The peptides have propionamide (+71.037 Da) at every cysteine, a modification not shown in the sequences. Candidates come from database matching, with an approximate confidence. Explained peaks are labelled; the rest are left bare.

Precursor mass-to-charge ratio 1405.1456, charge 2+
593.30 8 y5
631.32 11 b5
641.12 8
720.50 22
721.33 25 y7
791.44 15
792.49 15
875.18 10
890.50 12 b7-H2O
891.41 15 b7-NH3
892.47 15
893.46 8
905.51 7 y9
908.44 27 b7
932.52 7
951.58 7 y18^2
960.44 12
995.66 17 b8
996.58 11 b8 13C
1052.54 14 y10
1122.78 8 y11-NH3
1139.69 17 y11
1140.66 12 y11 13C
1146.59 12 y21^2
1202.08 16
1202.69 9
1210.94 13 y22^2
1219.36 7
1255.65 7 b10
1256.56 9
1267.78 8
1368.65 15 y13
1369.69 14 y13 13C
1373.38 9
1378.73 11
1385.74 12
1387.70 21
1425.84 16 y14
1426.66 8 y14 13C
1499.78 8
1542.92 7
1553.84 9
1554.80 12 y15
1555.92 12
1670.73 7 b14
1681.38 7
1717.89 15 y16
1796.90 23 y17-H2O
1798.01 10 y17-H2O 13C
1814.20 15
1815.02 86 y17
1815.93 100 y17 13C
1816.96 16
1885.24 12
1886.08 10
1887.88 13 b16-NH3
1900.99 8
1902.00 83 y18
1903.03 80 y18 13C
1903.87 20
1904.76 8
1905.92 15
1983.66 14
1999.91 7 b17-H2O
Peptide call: EFIQLNYSPYEGNDSFLAGATEN[Deamidated]TK
Conf.: 0.90
Chemical formula: C125H181N29O45; Monoisotopic mass: 2808.2766 Da; Mass error: +0.0 ppm; Explained intensity: 66%; Protein match: Formate acetyltransferase (plfB, Q189V5); Protein positions: 20-44; Precursor neutral mass: 2808.277 Da; Residues the ladder does not order: E1-I3, N6-Y7, N13-D14, L17-A18, G19-A20, T21-K25

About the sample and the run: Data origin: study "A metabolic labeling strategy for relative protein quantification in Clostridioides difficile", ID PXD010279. Sample organism: Clostridioides difficile 630. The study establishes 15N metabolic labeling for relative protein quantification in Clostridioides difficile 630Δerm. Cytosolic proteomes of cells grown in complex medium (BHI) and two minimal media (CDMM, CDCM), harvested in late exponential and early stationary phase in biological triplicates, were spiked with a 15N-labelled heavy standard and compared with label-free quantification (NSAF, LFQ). Recorded for this sample: strain: 630Δerm; material: cells; extract: cytosolic protein fraction; medium: brain heart infusion (BHI) complex medium; time: late exponential phase; internal standard: 15N-labelled cells grown on 15N-CDCM. Protein digestion was performed with trypsin. Fragment spectra were generated by CID and measured on LTQ Orbitrap Velos. Fragment masses are of low resolution, good to about 0.5 m/z.